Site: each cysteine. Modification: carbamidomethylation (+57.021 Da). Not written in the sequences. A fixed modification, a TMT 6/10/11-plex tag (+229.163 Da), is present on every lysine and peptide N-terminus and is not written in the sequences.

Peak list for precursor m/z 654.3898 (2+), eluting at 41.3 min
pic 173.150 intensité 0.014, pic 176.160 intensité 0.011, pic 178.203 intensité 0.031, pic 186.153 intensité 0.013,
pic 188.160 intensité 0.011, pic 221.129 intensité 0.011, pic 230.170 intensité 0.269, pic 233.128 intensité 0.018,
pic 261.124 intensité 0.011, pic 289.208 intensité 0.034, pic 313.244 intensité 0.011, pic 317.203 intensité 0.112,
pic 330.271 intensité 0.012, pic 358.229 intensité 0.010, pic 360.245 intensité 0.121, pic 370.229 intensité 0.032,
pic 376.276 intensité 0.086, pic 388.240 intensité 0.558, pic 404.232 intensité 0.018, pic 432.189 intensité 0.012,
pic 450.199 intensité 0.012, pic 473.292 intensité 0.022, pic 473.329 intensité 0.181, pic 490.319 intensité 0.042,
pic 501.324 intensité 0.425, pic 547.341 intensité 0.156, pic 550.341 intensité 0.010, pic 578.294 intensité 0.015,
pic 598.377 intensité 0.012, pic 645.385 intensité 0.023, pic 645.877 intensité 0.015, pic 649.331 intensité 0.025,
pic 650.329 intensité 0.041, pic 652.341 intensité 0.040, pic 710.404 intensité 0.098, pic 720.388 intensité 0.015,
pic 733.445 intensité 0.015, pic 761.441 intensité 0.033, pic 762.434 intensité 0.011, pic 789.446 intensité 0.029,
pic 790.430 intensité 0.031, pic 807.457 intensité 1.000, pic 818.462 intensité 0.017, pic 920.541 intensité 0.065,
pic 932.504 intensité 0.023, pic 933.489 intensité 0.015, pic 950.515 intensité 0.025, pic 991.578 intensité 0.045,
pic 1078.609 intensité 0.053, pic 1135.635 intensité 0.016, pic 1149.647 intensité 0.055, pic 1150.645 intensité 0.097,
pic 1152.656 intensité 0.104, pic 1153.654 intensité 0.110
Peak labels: 230.170 whole tag, 233.128 internal PY-CO, 261.124 internal PY, 289.208 a1, 317.203 b1, 360.245 a2, 370.229 b2-H2O, 376.276 y1, 388.240 b2, 404.232 y5++, 432.189 internal PYGN, 473.292 y2-NH3, 473.329 a3, 490.319 y2, 501.324 b3, 547.341 y3, 598.377 b4, 645.385 prec-H2O++, 645.877 prec-NH3++, 710.404 y4, 733.445 a5, 761.441 b5, 790.430 y5-NH3, 807.457 y5, 818.462 b6, 920.541 y6, 932.504 b7, 991.578 y7
Sequences that fit: {"SAIPYGNK": 0.99}
Modifications: only the fixed ones | Formula: C54[13C]8H100N12[15N]2O16 | Calculated mass: 1306.7651 Da | Precursor error: -0.0 ppm | Intensity explained: 81% | Bond coverage: 7 of 7 | Order taken from the database: none

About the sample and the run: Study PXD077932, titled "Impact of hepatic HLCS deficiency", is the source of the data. The sample material stems from Mus musculus. Sample conditions: run type: fraction series; material: liver; genotype: Hlcs floxed; time: 24 h fasted; tmt mix: eGFP-injected control and iCre-injected Hlcs liver knockout; fraction: 7. Protease: trypsin. Spectra were recorded on Orbitrap Fusion Lumos using HCD fragmentation.